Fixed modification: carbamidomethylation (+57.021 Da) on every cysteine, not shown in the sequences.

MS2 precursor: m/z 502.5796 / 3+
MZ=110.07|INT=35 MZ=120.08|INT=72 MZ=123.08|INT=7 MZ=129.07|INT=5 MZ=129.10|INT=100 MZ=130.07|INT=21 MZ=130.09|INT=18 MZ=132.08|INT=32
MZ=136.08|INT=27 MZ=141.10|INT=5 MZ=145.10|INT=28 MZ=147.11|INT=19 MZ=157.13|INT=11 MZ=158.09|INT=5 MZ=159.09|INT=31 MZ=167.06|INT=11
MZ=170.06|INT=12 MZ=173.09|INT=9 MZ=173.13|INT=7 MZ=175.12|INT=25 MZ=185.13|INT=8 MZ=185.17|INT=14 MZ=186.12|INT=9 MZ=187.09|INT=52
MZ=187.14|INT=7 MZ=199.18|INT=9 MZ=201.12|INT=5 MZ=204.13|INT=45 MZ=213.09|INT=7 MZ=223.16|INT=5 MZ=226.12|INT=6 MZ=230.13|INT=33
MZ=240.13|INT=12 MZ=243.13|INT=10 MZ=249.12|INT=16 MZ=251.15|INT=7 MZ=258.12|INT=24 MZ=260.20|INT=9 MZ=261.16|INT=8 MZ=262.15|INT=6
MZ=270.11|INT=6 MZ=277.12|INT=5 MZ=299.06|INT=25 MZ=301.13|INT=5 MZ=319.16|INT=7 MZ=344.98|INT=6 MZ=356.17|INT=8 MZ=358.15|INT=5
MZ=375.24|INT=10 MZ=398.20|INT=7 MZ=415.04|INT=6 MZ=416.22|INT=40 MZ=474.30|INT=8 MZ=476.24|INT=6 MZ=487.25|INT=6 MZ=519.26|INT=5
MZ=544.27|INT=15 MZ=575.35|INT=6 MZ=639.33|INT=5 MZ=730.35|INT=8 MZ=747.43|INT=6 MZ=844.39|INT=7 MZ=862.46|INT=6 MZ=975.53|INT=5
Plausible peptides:
1. AWFEKNWGAPDGK [0.99]
PTMs: none; Precursor error: +4.7 ppm; Intensity explained: 47%; Backbone bonds with an ion: 9 of 12; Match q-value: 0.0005; Precursor neutral mass: 1504.717 Da; Residues the ladder does not order: A1-W2, F3-K5
Identified fragments:
y1-H2O	129.10
imm F	120.08
y2	204.13
y4	416.22
a2	230.13
imm W	159.09
b2	258.12
y1	147.11
y1-NH3	130.09
y6	544.27
y2-H2O	186.12
y7	730.35
y8	844.39
y4-H2O	398.20
y3	319.16
internal GAP	226.12
internal PDG	270.11
y5	487.25
internal FEKN	519.26
internal NWG	358.15

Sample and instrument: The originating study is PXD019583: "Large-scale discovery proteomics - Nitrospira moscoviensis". The analysed material came from Nitrospira moscoviensis. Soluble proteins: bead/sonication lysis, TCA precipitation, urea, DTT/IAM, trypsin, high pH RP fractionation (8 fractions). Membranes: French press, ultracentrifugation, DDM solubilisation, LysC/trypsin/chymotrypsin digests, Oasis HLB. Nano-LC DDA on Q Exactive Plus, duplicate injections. The sample: strain: M-1; genome: NZ_CP011801.1; material: cells; medium: NOB mineral salts medium with nitrite; setting: membrane bioreactor, steady state; extract: membrane protein fraction (DDM solubilised). The peptides come from proteins digested with trypsin.